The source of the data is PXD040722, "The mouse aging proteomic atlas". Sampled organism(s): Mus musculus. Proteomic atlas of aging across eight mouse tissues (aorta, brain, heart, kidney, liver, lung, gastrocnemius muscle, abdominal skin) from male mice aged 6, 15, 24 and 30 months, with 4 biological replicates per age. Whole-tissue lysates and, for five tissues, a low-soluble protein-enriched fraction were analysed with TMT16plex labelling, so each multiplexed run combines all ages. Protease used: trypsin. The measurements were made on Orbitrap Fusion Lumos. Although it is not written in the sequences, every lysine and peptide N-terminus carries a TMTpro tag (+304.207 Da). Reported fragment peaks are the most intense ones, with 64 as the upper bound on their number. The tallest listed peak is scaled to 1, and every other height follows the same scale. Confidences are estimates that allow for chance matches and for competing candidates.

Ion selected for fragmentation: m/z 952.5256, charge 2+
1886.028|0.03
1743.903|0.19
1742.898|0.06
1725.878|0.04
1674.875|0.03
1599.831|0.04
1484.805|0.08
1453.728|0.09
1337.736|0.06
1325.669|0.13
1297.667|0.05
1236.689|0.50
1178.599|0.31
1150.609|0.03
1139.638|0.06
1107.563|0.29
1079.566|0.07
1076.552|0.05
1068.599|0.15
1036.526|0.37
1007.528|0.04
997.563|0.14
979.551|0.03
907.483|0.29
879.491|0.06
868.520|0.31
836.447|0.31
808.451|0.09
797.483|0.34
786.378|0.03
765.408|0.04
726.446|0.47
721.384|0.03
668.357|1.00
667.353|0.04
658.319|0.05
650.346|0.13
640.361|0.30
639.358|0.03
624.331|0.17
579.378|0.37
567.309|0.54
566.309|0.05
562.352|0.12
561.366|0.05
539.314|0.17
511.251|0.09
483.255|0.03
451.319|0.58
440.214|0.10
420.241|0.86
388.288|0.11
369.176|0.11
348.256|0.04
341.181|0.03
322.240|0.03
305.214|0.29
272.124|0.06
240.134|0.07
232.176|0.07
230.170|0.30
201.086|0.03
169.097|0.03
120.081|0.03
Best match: DFTPAAQ(deam)AAFQK (confidence 0.99)
Chemical formula: C75[13C]14H136N16[15N]4O25
Precursor mass error: +1.6 ppm
Peak annotations: y1 451.319; y2 579.378; y3 726.446; y4 797.483; y5 868.520; y6 997.563; y7 1068.599; y8 1139.638; y9 1236.689; y10 1337.736; y11 1484.805; b1 420.241; b2 567.309; b3 668.357; b4 765.408; b5 836.447; b6 907.483; b7 1036.526; b8 1107.563; b9 1178.599; b10 1325.669; b11 1453.728; y2-H2O 561.366; y2-NH3 562.352; b3-H2O 650.346; a2 539.314; a3 640.361; a5 808.451; a6 879.491; a8 1079.566; a9 1150.609; a10 1297.667; int(PA) 169.097; int(AQ(deam)) 201.086; int(PAA) 240.134; int(AAQ(deam)) 272.124; int(TPAA) 341.181; int(PAAQ(deam)) 369.176; int(PAAQ(deam)A) 440.214; int(PAAQ(deam)AA) 511.251; Imm-F 120.081; intact tag 305.214